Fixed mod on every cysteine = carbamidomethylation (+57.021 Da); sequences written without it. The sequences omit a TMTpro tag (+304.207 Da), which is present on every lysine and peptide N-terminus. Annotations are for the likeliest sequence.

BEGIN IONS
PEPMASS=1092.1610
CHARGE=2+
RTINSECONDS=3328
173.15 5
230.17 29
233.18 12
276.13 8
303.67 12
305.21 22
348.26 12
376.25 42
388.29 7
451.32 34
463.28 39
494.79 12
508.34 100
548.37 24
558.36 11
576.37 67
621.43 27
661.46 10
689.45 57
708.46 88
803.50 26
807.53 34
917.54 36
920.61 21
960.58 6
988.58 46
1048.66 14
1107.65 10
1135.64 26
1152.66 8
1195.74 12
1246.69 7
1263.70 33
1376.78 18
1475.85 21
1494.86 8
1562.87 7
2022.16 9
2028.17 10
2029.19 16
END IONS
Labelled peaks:
y1	451.32
y2	508.34
y3	621.43
y4	708.46
y5	807.53
y6	920.61
y7	1048.66
y8	1195.74
y11	1494.86
b1	376.25
b2	463.28
b3	576.37
b4	689.45
b5	803.50
b6	917.54
b7	988.58
b8	1135.64
b9	1263.70
b10	1376.78
b11	1475.85
b3-H2O	558.36
b9-NH3	1246.69
a1	348.26
a3	548.37
a4	661.46
a7	960.58
a8	1107.65
FQ internal	276.13
tag ion	305.21
Sequence: ASLINNAFQLVSIGK [99%]
Modified residues: only the fixed ones; Calculated monoisotopic mass: 2182.2971 Da; Mass error: +4.7 ppm; Intensity explained: 87%; Bonds covered: 14 of 14; From protein: Endoplasmic reticulum aminopeptidase 1 (ERAP1, Q9NZ08); Observed mass: 2182.307 Da; Order not fixed by the main ion series: none

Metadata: Material from Homo sapiens was analysed. Conditions of this sample: material: cells; health: childhood B cell precursor acute lymphoblastic leukemia; extract: soluble protein after heat treatment; fraction: 56. enzyme=trypsin. Mass spectrometer Q Exactive HF, fragmentation HCD.